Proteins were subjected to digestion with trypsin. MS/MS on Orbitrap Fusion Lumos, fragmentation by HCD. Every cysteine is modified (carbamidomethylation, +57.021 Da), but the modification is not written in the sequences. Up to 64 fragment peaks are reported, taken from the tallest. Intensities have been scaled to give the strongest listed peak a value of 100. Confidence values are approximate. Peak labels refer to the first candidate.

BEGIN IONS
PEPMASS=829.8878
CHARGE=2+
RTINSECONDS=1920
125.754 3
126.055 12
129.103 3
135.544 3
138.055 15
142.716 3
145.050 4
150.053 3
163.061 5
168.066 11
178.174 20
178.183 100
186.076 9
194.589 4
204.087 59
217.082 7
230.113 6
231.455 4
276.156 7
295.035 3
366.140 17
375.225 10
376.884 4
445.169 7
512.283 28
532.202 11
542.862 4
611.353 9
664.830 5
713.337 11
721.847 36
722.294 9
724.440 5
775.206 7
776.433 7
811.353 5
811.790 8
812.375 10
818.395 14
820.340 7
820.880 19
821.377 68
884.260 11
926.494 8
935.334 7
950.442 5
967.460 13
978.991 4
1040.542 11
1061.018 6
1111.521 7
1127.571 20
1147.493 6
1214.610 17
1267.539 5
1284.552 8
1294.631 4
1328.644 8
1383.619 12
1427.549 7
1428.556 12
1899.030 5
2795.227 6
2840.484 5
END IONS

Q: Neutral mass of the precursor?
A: Neutral mass: 1657.761 Da; formula: (m/z − 1.00728) × 2.

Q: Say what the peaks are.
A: 276.156 = y2 +EK, 375.225 = y3 +V, 512.283 = y4 +H, 611.353 = y5 +V, 724.440 = y6 +I, 926.494 = y8 +SD, 1040.542 = y9 +N, 1127.571 = y10 +S, 1214.610 = y11 +S, 1328.644 = y12 +N, 664.830 = y12++, 721.847 = y13++ +N, 217.082 = b2 +SE, 445.169 = b4 +NN, 532.202 = b5 +S, 935.334 = b9, 1147.493 = b11 +IV, 1284.552 = b12 +H, 1383.619 = b13 +V, 129.103 = y1-H2O, 713.337 = y13-NH3++, 1267.539 = b12-NH3, 820.880 = prec-H2O++, 821.377 = prec-NH3++

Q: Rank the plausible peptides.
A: SENNSSNSDIVHVEK
Probability correct: 0.99
Next best: -